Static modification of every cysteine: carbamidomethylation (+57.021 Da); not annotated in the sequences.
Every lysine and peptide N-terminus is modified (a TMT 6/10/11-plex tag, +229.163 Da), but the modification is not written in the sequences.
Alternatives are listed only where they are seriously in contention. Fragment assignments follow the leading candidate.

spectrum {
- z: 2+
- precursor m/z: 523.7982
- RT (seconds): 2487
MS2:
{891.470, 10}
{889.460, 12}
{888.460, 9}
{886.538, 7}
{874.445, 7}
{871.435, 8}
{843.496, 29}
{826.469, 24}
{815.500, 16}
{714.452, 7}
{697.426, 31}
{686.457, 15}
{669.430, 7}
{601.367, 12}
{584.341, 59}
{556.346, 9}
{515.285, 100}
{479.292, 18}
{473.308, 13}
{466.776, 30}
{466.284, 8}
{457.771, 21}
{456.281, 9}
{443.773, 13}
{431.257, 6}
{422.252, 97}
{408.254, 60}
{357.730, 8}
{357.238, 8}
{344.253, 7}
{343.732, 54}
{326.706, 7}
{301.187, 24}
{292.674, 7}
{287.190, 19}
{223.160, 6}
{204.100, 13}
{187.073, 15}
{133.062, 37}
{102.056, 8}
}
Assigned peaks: 133.062 y1, 204.100 y2, 473.308 b2, 601.367 b3, 714.452 b4, 357.730 b4^2+, 843.496 b5, 422.252 b5^2+, 457.771 b6^2+, 187.073 y2-NH3, 456.281 b2-NH3, 584.341 b3-NH3, 697.426 b4-NH3, 826.469 b5-NH3, 686.457 a4, 815.500 a5, 515.285 prec-NH3^2+, 102.056 immonium E
Possible identities: {"RSQIEAN": 0.98}
PTMs: only the fixed ones
Elemental formula: C40[13C]4H76N13[15N]O15
Backbone bonds with an ion: 5 of 6
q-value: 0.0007
Species: Desulfitobacterium hafniense
Measured neutral mass: 1045.582 Da
Specificity: one end was not made by the enzyme

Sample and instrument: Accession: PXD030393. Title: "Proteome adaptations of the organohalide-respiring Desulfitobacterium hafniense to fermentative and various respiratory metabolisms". This sample is of Desulfitobacterium hafniense DCB-2 origin. The protease used was trypsin. Fragment spectra were generated by HCD and measured on Orbitrap Fusion Lumos.